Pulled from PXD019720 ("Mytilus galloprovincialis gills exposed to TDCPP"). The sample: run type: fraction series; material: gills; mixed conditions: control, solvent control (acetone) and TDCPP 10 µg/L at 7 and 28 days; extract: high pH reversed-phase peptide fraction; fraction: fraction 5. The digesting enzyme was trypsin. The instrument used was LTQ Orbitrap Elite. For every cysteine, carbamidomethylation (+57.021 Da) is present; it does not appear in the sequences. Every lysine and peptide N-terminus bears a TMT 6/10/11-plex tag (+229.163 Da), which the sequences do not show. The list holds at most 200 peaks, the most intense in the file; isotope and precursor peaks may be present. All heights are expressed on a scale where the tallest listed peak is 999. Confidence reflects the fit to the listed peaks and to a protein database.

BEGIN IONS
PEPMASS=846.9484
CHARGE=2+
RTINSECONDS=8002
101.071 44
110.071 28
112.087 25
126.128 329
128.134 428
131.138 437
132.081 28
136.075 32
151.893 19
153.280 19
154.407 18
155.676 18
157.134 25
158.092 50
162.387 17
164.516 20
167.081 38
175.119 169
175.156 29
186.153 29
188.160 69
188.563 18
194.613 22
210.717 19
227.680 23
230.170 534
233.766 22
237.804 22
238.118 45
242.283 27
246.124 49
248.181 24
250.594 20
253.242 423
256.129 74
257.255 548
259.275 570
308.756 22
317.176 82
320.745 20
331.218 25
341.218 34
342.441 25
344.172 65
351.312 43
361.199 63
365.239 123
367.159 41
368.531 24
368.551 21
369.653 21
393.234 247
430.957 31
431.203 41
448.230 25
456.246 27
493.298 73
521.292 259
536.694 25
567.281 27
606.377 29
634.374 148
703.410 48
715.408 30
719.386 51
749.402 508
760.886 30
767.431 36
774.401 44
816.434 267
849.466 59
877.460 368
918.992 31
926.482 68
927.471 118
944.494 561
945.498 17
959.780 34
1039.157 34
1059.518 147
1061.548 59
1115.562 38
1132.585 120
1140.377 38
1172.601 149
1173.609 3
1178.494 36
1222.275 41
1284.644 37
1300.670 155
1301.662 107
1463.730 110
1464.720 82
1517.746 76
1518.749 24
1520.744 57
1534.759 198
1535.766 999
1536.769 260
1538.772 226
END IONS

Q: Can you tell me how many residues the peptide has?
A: It contains 12 residues.

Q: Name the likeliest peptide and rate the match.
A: YQIDQPSAISWR (99%)

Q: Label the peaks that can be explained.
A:
m/z 175.119: y1
m/z 361.199: y2
m/z 448.230: y3
m/z 719.386: y6
m/z 816.434: y7
m/z 944.494: y8
m/z 1059.518: y9
m/z 1172.601: y10
m/z 1300.670: y11
m/z 393.234: b1
m/z 521.292: b2
m/z 634.374: b3
m/z 749.402: b4
m/z 877.460: b5
m/z 1061.548: b7
m/z 1132.585: b8
m/z 158.092: y1-NH3
m/z 344.172: y2-NH3
m/z 431.203: y3-NH3
m/z 926.482: y8-H2O
m/z 927.471: y8-NH3
m/z 1115.562: b8-NH3
m/z 365.239: a1
m/z 493.298: a2
m/z 606.377: a3
m/z 849.466: a5
m/z 238.118: int PSA-H2O
m/z 256.129: int PSA
m/z 456.246: int PSAIS
m/z 101.071: imm Q
m/z 112.087: imm R-NH3
m/z 136.075: imm Y
m/z 230.170: tag ion
m/z 126.128: reporter
m/z 128.134: reporter
m/z 131.138: reporter
m/z 945.498: y8 isotope
m/z 1173.609: y10 isotope
m/z 1301.662: y11 isotope

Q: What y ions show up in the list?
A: y1, y2, y3, y6, y7, y8, y9, y10 and y11.

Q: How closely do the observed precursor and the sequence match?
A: Calculated m/z: 846.9490; error: -0.7 ppm.

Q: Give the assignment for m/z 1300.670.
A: The m/z 1300.670 peak is y11, meaning the last 11 residues (QIDQPSAISWR), charge 1+.